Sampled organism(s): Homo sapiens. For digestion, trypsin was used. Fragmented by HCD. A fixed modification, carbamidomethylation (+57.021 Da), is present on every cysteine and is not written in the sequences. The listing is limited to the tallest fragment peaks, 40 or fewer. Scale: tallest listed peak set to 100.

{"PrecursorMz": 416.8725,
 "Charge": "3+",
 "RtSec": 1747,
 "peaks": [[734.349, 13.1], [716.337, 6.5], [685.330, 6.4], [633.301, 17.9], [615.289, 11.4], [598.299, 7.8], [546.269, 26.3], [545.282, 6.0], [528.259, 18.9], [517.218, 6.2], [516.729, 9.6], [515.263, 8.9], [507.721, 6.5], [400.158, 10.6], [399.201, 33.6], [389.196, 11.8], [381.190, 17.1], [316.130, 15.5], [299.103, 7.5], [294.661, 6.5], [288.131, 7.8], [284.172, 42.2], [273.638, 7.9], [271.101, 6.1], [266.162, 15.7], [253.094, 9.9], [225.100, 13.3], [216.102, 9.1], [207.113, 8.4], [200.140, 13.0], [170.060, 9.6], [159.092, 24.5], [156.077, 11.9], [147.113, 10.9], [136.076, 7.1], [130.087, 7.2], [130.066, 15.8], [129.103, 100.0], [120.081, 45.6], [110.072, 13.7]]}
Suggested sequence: AKWETSFN(deam)HK 0.99
Mods: deamidation on N8
Precursor mass error: +1.7 ppm
Bonds covered: 7 of 9
From protein: Plasma serine protease inhibitor (SERPINA5, P05154)
Protein positions: 207-216
Protein's organism: Homo sapiens
Neutral mass: 1247.596 Da
Peak assignments: 110.072: imm H, 120.081: imm F, 129.103: y1-H2O, 130.087: y1-NH3, 147.113: y1, 159.092: imm W, 200.140: b2, 225.100: int. N(deam)H-CO, 253.094: int. N(deam)H, 266.162: y2-H2O, 273.638: y4++, 284.172: y2, 316.130: int. WE, 381.190: y3-H2O, 399.201: y3, 515.263: b4, 516.729: y8-NH3++, 528.259: y4-H2O, 546.269: y4, 598.299: b5-H2O, 615.289: y5-H2O, 633.301: y5, 685.330: b6-H2O, 716.337: y6-H2O, 734.349: y6